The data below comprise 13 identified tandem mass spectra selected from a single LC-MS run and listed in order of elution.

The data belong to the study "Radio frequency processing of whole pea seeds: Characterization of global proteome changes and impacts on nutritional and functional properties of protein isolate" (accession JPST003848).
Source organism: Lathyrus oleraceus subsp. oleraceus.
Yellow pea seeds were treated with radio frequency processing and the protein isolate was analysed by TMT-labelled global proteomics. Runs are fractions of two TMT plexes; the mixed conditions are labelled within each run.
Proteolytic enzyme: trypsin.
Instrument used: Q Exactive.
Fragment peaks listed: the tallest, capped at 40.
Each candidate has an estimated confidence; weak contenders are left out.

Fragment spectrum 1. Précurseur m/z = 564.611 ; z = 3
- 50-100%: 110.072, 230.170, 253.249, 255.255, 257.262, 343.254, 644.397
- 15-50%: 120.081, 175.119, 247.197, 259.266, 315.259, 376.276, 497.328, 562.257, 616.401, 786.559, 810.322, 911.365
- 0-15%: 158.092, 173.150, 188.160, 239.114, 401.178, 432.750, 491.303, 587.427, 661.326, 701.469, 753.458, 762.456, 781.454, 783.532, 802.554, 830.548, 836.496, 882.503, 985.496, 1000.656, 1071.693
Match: [+229.1629]-LPGFHTC[+45.9877]VGSGGER (0.90)
What each peak is:
  110.07 imm H
  230.17 cleaved tag
  644.40 b4
  343.25 b1
  616.40 a4
  497.33 b3
  315.26 a1
  562.26 y6
  175.12 y1
  810.32 y8
  120.08 imm F
  911.37 y9
  661.33 y7
  781.45 b5
  882.50 b6
  753.46 a5
  432.75 b6-H2O 2+
  158.09 y1-NH3
  401.18 y4-NH3
  239.11 int HT

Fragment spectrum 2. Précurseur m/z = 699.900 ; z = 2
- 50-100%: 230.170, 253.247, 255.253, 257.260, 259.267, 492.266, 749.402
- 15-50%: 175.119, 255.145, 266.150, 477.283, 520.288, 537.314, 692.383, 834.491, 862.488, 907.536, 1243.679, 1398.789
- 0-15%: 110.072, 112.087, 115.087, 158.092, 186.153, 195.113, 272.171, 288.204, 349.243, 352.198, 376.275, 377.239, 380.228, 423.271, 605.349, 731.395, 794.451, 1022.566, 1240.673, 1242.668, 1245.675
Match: [TMT6plex]-FDLSGIPPAPR (0.99)
Modifications: a TMT 6/10/11-plex tag on the N-terminus | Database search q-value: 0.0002 | Stretches of unproven order: P7-A9
What each peak is:
  749.40 b5
  230.17 cleaved tag
  492.27 b2
  1398.79 precursor
  520.29 y5-NH3
  537.31 y5
  907.54 y9
  862.49 b6
  255.15 y2-NH3
  834.49 a6
  175.12 y1
  266.15 int PPA
  692.38 b4
  272.17 y2
  349.24 a1
  794.45 y8
  1022.57 y10
  377.24 b1
  731.40 b5-H2O
  112.09 imm R-NH3
  158.09 y1-NH3
  605.35 b3

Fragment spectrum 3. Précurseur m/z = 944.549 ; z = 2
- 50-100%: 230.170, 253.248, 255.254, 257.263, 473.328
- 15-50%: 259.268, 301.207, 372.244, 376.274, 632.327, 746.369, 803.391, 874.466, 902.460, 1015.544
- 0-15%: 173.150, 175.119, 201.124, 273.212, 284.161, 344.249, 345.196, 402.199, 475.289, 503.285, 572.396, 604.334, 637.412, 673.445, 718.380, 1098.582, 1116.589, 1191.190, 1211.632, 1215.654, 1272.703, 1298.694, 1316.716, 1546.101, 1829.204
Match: [TMT6plex]-AAMENGVLTVTVPK[TMT6plex] (0.90)
Modifications: a TMT 6/10/11-plex tag on the N-terminus and a TMT 6/10/11-plex tag on K14 | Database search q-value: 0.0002 | Stretches of unproven order: none
What each peak is:
  473.33 y2
  230.17 cleaved tag
  803.39 b6
  902.46 b7
  372.24 b2
  301.21 b1
  1015.54 b8
  874.47 a7
  632.33 b4
  376.27 y1
  746.37 b5
  503.29 b3
  273.21 a1
  1098.58 b9-H2O
  1116.59 b9
  572.40 y3
  604.33 a4
  673.45 y4
  344.25 a2
  475.29 a3
  1298.69 b11-H2O
  1215.65 b10
  1316.72 b11
  201.12 int TV

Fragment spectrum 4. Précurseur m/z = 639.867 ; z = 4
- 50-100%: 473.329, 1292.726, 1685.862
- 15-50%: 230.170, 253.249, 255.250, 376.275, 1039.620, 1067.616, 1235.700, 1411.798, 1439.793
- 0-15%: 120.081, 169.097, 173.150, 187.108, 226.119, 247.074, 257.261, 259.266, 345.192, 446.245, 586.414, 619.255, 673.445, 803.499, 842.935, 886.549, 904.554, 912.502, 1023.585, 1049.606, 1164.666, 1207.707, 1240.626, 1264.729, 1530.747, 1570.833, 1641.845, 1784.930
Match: [TMT6plex]-TDK[TMT6plex]TYPAGFMDVVSIPK[TMT6plex] (0.99)
Modifications: a TMT 6/10/11-plex tag on the N-terminus, a TMT 6/10/11-plex tag on K3 and a TMT 6/10/11-plex tag on K17 | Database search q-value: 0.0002 | Stretches of unproven order: T1-D2
What each peak is:
  473.33 y2
  1685.86 b11
  1292.73 b8
  1067.62 b5
  1439.79 b9
  1411.80 a9
  1235.70 b7
  1039.62 a5
  230.17 cleaved tag
  376.28 y1
  904.55 b4
  120.08 imm F
  1207.71 a7
  1164.67 b6
  673.45 y4
  446.25 b2
  1570.83 b10
  187.11 int VS
  619.26 int PAGFMD
  803.50 b3
  247.07 int MD
  1784.93 b12
  1264.73 a8
  226.12 int PAG
  1049.61 b5-H2O
  169.10 int PA
  586.41 y3

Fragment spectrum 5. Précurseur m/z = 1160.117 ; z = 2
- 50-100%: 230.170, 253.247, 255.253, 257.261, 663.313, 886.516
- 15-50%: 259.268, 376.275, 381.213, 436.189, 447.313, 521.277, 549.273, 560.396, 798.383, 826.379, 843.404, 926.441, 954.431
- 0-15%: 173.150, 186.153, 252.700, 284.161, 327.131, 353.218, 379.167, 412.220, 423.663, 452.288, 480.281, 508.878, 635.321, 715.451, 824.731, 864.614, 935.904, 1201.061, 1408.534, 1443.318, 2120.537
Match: [+229.1629]-C[+45.9877]GINYQPPSVVPGGDLAK[+229.1629] (0.90)
What each peak is:
  886.52 y7
  230.17 cleaved tag
  663.31 b4
  826.38 b5
  954.43 b6
  549.27 b3
  436.19 b2
  376.28 y1
  798.38 a5
  560.40 y3
  447.31 y2
  926.44 a6
  521.28 a3
  381.21 int PPSV
  480.28 int PPSVV
  327.13 int PGGD
  635.32 a4
  353.22 int VVPG
  284.16 int PSV
  379.17 b1

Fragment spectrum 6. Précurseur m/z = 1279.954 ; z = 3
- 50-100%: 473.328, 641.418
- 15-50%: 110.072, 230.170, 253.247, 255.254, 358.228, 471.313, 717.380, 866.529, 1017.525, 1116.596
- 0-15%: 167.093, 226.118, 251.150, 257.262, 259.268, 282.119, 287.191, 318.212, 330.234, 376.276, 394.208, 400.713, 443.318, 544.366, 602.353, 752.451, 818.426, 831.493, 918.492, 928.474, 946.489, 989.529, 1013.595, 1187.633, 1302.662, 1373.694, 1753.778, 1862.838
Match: [+229.1629]-GAIMDTQAVADAC[+45.9877]SSGHIGGYSGDVWFPQPAPK[+229.1629] (0.90)
What each peak is:
  473.33 y2
  641.42 y4
  1017.53 b8
  717.38 b5
  110.07 imm H
  230.17 cleaved tag
  471.31 b3
  866.53 y6
  358.23 b2
  1116.60 b9
  946.49 b7
  1302.66 b11
  226.12 int PQ
  602.35 b4
  376.28 y1
  330.23 a2
  818.43 b6
  287.19 b1
  928.47 b7-H2O
  443.32 a3
  1187.63 b10
  752.45 y5-NH3
  544.37 y3
  394.21 int PQPA
  918.49 a7
  1013.60 y7
  1753.78 b16
  282.12 int SGH
  989.53 a8
  1373.69 b12
  251.15 int HI

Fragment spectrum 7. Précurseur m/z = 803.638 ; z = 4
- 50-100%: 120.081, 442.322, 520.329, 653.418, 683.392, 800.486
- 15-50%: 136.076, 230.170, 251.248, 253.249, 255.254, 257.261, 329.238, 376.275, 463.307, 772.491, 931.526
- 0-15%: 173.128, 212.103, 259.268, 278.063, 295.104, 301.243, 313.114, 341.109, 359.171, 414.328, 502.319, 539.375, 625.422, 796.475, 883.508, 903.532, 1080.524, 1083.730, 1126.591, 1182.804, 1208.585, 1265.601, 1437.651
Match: [+229.1629]-VIPNFMC[+45.9877]QGGDFTAGNGTGGESIYGSK[+229.1629] (0.90)
What each peak is:
  683.39 y4
  442.32 b2
  800.49 b5
  520.33 y3
  653.42 b4
  120.08 imm F
  329.24 b1
  931.53 b6
  230.17 cleaved tag
  772.49 a5
  463.31 y2
  376.28 y1
  136.08 imm Y
  883.51 y6
  301.24 a1
  796.48 y5
  1080.52 b7
  414.33 a2
  278.06 int C[+45.9877]Q
  1126.59 y9
  1265.60 b9
  212.10 int PN
  359.17 int PNF
  1208.59 b8
  625.42 a4
  903.53 a6
  502.32 y3-H2O
  1437.65 b11
  539.38 b3

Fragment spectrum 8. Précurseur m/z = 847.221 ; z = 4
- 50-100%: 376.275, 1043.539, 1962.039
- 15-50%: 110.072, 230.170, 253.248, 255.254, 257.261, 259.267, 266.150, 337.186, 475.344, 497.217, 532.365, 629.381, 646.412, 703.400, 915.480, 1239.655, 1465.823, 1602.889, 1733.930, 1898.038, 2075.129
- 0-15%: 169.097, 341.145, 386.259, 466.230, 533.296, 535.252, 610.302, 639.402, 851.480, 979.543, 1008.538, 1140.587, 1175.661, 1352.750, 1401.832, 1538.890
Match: [TMT6plex]-GVM[Oxidation]LGPDQPVILHMLDIPPAAESLNGVK[TMT6plex] (0.99)
Modifications: a TMT 6/10/11-plex tag on the N-terminus, oxidation on M3 and a TMT 6/10/11-plex tag on K28 | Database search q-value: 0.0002 | Stretches of unproven order: G1-V2, L4-G5, P6-D7, L15-D16, P18-L24
What each peak is:
  1962.04 b16
  376.28 y1
  1043.54 b8
  532.37 y3
  646.41 y4
  1898.04 b16-CH4SO
  110.07 imm H
  230.17 cleaved tag
  1602.89 b13
  1239.66 b10
  703.40 b5
  915.48 b7
  266.15 int PPA
  2075.13 b17
  497.22 int HMLD
  1733.93 b14
  337.19 int PPAA
  475.34 y2
  1465.82 b12
  629.38 y4-NH3
  979.54 b8-CH4SO
  1140.59 b9
  851.48 b7-CH4SO
  533.30 b3
  1352.75 b11
  466.23 int PPAAE
  169.10 int PA
  1538.89 b13-CH4SO
  1175.66 b10-CH4SO
  1401.83 b12-CH4SO
  639.40 b5-CH4SO
  341.15 int PDQ
  386.26 b2

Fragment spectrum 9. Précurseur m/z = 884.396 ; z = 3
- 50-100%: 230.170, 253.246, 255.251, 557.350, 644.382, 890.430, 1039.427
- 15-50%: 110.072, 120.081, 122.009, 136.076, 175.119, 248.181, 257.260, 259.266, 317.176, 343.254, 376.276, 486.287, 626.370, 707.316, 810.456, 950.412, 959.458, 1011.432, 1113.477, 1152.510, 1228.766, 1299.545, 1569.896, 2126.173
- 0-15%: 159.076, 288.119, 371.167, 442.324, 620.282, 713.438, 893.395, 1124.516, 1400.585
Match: [+229.1629]-IVDSPC[+45.9877]C[+45.9877]LVTGEYGWSANMER (0.90)
What each peak is:
  1039.43 b7
  644.38 b4
  890.43 b6
  557.35 b3
  230.17 cleaved tag
  707.32 y6
  950.41 y8
  343.25 b1
  1011.43 a7
  136.08 imm Y
  175.12 y1
  626.37 b4-H2O
  1152.51 b8
  1299.55 y11
  1113.48 y9
  893.40 y7
  1400.59 y12
  1124.52 a8
  288.12 int TGE
  620.28 y5
  159.08 int TG
  442.32 b2

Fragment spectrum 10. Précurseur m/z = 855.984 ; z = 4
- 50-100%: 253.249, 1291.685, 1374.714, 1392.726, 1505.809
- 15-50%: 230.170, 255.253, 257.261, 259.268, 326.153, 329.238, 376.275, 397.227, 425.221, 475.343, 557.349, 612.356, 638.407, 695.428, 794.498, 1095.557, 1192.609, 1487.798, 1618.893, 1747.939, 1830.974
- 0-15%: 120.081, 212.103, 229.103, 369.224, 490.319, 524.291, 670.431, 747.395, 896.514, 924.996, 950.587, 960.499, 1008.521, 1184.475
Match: [+229.1629]-K[+229.1629]ETC[+45.9877]EPVTIIETPPMVVVGVVGYVK[+229.1629] (0.90)
What each peak is:
  1392.73 b8
  1374.71 b8-H2O
  1505.81 b9
  1291.69 b7
  376.28 y1
  230.17 cleaved tag
  1747.94 b11
  695.43 y4
  1487.80 b9-H2O
  1095.56 b5
  1618.89 b10
  1830.97 b12-H2O
  425.22 int PPMV
  1192.61 b6
  326.15 int PPM
  475.34 y2
  638.41 y3
  794.50 y5
  950.59 y7
  925.00 b12 2+
  524.29 int PPMVV

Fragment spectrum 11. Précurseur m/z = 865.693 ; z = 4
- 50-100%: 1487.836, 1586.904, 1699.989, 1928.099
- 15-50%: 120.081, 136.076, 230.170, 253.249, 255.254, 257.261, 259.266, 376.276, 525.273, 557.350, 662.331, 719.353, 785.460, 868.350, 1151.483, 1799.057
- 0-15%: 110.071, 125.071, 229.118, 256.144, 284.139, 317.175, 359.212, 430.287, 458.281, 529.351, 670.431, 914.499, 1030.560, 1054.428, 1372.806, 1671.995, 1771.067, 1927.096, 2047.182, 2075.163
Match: [+229.1629]-EVVLDETK[+229.1629]DVLVEFYAPWC[+45.9877]GHC[+45.9877]K[+229.1629] (0.90)
What each peak is:
  1487.84 b9
  1699.99 b11
  1928.10 b13
  1586.90 b10
  1799.06 b12
  525.27 y2
  868.35 y5
  1151.48 y7
  230.17 cleaved tag
  719.35 y4
  136.08 imm Y
  557.35 b3
  662.33 y3
  785.46 b5
  376.28 y1
  120.08 imm F
  2075.16 b14
  359.21 b1
  1054.43 y6
  458.28 b2
  256.14 int PW-CO
  284.14 int PW
  110.07 imm H
  670.43 b4
  2047.18 a14
  1372.81 b8
  1672.00 a11
  229.12 int LD
  430.29 a2
  914.50 b6
  1771.07 a12
  529.35 a3

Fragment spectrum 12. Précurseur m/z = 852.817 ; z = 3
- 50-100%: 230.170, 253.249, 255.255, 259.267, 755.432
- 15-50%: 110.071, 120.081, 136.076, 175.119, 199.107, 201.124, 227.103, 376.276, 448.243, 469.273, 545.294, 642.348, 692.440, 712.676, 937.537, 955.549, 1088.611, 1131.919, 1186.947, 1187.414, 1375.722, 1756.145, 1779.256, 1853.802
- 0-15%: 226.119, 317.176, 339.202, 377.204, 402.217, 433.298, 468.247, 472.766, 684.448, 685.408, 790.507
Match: [TMT6plex]-M[Oxidation]APPLVTLLSAEPEIQYVALR (0.90)
Modifications: a TMT 6/10/11-plex tag on the N-terminus and oxidation on M1 | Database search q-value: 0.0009 | Stretches of unproven order: V6-T7, S10-E12, P13-L20
What each peak is:
  755.43 b5
  230.17 cleaved tag
  545.29 b3
  642.35 b4
  1088.61 y9
  937.54 b7-H2O
  955.55 b7
  448.24 b2
  175.12 y1
  136.08 imm Y
  1375.72 y12
  790.51 b6-CH4SO
  468.25 int PEIQ
  377.20 b1

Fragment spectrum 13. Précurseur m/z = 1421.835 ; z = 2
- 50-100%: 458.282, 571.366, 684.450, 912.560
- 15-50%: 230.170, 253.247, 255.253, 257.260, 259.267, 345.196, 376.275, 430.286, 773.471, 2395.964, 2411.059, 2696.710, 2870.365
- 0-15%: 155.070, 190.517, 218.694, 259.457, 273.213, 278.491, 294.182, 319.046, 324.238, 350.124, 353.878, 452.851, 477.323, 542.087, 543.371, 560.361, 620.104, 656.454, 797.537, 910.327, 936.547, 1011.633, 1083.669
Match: [TMT6plex]-DILLLDVAPLTLGIETVGGVM[Oxidation]TK[TMT6plex] (0.90)
Modifications: a TMT 6/10/11-plex tag on the N-terminus, oxidation on M21 and a TMT 6/10/11-plex tag on K23 | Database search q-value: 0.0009 | Stretches of unproven order: A8-T16, V17-M21
What each peak is:
  571.37 b3
  912.56 b6
  684.45 b4
  458.28 b2
  345.20 b1
  230.17 cleaved tag
  430.29 a2
  773.47 y6-CH4SO
  376.28 y1
  560.36 y3-CH4SO
  797.54 b5
  1011.63 b7
  543.37 a3
  936.55 y7
  477.32 y2
  656.45 a4